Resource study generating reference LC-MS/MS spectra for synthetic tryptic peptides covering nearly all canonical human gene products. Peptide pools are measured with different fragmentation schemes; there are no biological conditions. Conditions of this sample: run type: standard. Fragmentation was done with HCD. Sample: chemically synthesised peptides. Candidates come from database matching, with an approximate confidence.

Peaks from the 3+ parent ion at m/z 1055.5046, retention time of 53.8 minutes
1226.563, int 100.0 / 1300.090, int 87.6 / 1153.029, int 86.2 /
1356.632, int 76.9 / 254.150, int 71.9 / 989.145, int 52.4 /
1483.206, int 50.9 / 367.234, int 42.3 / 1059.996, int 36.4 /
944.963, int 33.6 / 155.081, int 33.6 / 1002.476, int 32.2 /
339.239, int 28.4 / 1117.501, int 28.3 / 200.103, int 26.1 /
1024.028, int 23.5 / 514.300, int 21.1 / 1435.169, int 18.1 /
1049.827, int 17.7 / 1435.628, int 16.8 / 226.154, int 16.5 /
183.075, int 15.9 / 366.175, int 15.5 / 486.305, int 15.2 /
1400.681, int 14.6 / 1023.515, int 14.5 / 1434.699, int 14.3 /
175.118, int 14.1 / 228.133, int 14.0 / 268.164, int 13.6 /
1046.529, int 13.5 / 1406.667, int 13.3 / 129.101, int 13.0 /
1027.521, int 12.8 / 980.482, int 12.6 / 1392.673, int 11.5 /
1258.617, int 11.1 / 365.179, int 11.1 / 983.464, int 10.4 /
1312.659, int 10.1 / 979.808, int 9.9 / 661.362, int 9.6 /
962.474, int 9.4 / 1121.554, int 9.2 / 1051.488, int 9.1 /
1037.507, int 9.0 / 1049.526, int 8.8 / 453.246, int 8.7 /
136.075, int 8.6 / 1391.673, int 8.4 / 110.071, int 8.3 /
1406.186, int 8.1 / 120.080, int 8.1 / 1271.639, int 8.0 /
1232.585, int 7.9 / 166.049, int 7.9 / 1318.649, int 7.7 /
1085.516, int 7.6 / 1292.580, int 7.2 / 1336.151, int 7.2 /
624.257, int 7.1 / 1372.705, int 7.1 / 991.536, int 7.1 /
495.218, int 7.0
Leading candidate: AQPGVLFFADDDNTYSLELFQEMRTTR
Match confidence: high
Other possibilities: none found
PTMs: none; Theoretical neutral mass: 3163.4921 Da; Explained intensity: 65%; Bond coverage: 11 of 26; Precursor neutral mass: 3163.492 Da; Order not shown by the fragments: A1-Q2, P3-G4, N13-T26
Assigned peaks: y1 at 175.118, y15++ at 944.963, y16++ at 1002.476, y17++ at 1059.996, y18++ at 1117.501, y19++ at 1153.029, y20++ at 1226.563, y21++ at 1300.090, y22++ at 1356.632, y23++ at 1406.186, y25++ at 1483.206, y25+++ at 989.145, b2 at 200.103, b5 at 453.246, b10 at 1046.529, y8-NH3 at 1051.488, b2-NH3 at 183.075, p-NH3+++ at 1049.827, int(PG) at 155.081, int(PGV) at 254.150, int(PGVL) at 367.234, int(PGVLF) at 514.300, F immonium at 120.080, Y immonium at 136.075